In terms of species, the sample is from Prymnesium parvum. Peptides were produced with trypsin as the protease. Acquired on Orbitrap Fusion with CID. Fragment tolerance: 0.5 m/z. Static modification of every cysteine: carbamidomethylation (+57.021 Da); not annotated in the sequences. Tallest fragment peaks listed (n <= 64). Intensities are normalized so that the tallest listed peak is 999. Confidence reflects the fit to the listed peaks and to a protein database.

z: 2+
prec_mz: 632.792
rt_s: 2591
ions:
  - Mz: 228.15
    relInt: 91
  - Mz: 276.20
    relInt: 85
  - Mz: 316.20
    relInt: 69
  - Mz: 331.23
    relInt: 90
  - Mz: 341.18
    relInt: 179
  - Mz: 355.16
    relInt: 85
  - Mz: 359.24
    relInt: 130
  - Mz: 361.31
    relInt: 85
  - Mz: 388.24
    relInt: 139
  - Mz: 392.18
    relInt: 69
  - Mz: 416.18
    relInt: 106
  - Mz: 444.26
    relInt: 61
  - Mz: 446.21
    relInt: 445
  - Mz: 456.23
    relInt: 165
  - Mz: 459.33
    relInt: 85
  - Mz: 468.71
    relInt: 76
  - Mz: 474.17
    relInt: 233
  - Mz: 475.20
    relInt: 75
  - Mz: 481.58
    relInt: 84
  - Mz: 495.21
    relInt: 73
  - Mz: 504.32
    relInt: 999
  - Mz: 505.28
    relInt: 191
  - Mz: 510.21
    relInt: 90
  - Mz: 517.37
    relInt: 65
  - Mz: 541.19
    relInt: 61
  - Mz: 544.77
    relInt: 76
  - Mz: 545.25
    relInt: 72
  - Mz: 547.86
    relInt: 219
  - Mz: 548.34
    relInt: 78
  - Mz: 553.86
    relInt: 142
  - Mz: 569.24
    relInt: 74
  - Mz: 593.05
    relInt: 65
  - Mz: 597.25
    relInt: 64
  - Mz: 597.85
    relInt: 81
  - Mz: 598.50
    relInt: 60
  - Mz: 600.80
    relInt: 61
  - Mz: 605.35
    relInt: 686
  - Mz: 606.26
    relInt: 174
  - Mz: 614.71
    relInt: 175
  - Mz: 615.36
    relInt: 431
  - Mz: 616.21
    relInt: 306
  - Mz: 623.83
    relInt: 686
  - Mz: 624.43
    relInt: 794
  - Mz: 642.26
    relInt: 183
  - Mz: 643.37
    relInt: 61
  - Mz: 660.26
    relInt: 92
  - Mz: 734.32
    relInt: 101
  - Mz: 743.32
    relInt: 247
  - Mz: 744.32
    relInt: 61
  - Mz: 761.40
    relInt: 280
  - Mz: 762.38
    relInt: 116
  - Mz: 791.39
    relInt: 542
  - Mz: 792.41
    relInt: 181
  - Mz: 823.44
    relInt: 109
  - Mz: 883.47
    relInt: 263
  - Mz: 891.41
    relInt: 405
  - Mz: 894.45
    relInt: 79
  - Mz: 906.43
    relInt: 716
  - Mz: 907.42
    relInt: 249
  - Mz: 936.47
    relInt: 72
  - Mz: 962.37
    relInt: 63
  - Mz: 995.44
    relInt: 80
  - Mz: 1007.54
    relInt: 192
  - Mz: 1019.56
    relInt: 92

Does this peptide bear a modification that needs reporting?
Negative.

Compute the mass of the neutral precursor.
Multiplying (m/z − 1.00728) by 2 gives a neutral mass of 1263.569 Da.

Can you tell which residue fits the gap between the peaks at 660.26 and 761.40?
Between the peaks lies a gap of 101.14, matching threonine (T), for which the residue mass is 101.05.

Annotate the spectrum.
m/z 276.20: y_2 +TR
m/z 504.32: y_4 +PM
m/z 605.35: y_5 +T
m/z 734.32: y_6 +E
m/z 791.39: y_7 +G
m/z 906.43: y_8 +D
m/z 1019.56: y_9 +I
m/z 510.21: y_9++
m/z 553.86: y_10++ +S
m/z 359.24: b_4
m/z 474.17: b_5 +D
m/z 660.26: b_7 +GE
m/z 761.40: b_8 +T
m/z 544.77: y_10-H2O++
m/z 228.15: b_3-H2O
m/z 341.18: b_4-H2O
m/z 456.23: b_5-H2O
m/z 642.26: b_7-H2O
m/z 743.32: b_8-H2O
m/z 331.23: a_4
m/z 446.21: a_5
m/z 623.83: prec-H2O++
m/z 475.20: b_5 iso1
m/z 505.28: y_4 iso1
m/z 606.26: y_5 iso1
m/z 643.37: b_7-H2O iso1
m/z 744.32: b_8-H2O iso1
m/z 762.38: b_8 iso1
m/z 792.41: y_7 iso1
m/z 907.42: y_8 iso1

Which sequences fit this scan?
GTSIDGETPMTR
Estimated confidence: almost certain, 99%
Other candidates: none

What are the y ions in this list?
y2, y4, y5, y6, y7, y8, y9 and y10.